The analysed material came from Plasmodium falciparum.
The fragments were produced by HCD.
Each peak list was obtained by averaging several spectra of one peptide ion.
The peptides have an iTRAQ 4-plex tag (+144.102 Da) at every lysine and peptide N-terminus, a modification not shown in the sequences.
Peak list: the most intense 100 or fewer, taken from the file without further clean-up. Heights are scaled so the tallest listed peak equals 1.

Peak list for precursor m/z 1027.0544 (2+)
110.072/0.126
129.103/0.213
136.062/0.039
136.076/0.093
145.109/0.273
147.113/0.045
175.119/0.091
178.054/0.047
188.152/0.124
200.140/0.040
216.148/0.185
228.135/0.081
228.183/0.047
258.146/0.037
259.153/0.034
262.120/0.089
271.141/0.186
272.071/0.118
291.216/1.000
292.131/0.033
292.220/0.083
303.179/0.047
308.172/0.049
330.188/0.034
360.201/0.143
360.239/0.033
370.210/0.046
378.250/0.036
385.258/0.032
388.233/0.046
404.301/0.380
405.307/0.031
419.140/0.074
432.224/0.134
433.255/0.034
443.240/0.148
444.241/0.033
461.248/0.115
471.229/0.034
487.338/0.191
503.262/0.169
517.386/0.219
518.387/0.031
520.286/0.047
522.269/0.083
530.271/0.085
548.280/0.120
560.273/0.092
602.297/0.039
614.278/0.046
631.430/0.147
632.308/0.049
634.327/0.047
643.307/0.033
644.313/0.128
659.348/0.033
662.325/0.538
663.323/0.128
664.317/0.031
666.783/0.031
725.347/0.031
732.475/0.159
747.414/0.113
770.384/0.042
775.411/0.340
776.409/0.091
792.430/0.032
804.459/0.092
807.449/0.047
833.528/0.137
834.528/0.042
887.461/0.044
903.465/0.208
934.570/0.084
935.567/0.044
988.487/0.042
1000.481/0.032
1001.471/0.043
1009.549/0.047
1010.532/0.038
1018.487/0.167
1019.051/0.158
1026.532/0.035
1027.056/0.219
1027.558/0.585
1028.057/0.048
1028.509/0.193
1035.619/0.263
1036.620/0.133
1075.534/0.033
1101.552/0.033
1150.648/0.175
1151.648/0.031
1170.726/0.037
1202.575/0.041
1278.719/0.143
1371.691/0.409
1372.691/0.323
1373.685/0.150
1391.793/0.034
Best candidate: ASGTSNLQDTTTTNLIK
Confidence: 99%
Next best: n/a
Modified residues: only the fixed ones | Molecular formula: C80[13C]6H149N23[15N]2O32 | Calculated monoisotopic mass: 2052.0942 Da | Bonds covered: 16 of 16 | Order not shown by the fragments: none
Labelled peaks: 145.109 is intact tag, 188.152 is a1, 200.140 is internal NL-CO, 216.148 is b1, 228.135 is internal NL, 291.216 is y1, 292.220 is y1 isotope, 303.179 is b2, 360.201 is b3, 404.301 is y2, 405.307 is y2 isotope, 433.255 is a4, 443.240 is b4-H2O, 444.241 is b4-H2O isotope, 461.248 is b4, 517.386 is y3, 518.387 is y3 isotope, 520.286 is a5, 530.271 is b5-H2O, 548.280 is b5, 631.430 is y4, 634.327 is a6, 644.313 is b6-H2O, 662.325 is b6, 663.323 is b6 isotope, 664.317 is b6 2nd isotope, 732.475 is y5, 747.414 is a7, 775.411 is b7, 776.409 is b7 isotope, 833.528 is y6, 834.528 is y6 isotope, 903.465 is b8, 934.570 is y7, 935.567 is y7 isotope, 1000.481 is b9-H2O, 1001.471 is b9-NH3, 1018.487 is b9, 1027.056 is prec 2+, 1035.619 is y8, 1036.620 is y8 isotope, 1150.648 is y9, 1151.648 is y9 isotope, 1202.575 is b11-H2O, 1278.719 is y10, 1391.793 is y11